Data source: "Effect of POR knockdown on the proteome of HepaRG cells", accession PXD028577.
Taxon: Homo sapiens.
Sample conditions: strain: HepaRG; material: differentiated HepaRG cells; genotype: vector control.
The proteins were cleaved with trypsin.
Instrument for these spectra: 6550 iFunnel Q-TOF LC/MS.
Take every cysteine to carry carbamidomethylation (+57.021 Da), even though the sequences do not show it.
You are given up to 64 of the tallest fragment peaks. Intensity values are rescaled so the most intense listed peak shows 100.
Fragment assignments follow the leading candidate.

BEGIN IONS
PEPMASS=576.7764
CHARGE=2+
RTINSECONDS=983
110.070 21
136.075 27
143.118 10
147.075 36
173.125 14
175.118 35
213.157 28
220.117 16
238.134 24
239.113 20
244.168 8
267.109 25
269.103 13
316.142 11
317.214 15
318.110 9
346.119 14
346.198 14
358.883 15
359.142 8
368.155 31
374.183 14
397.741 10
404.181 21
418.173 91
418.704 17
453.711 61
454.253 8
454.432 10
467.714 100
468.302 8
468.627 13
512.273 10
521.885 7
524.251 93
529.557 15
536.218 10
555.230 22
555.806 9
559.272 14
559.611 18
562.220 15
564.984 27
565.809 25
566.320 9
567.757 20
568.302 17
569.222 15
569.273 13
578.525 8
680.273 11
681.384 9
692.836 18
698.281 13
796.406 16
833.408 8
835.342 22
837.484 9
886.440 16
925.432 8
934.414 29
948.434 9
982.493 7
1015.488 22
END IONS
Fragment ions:
* 110.070 = immonium H
* 239.113 = a2
* 267.109 = b2
* 368.155 = b3
* 418.173 = b7++
* 467.714 = b8++
* 512.273 = y5
* 524.251 = b9++
* 536.218 = b4-H2O
* 680.273 = b6-H2O
* 698.281 = b6
* 835.342 = b7
* 886.440 = y8
* 934.414 = b8
* 1015.488 = y9
Ranking:
1. HETWSGHVIS, probability 0.99
Calculated mass: 1151.5360 Da | Intensity explained: 40% | Source protein: Calcium-regulated heat-stable protein 1 (CARHSP1, Q9Y2V2) | Location: 137-146 | Neutral mass: 1151.538 Da | Cleavage: one end was not made by the enzyme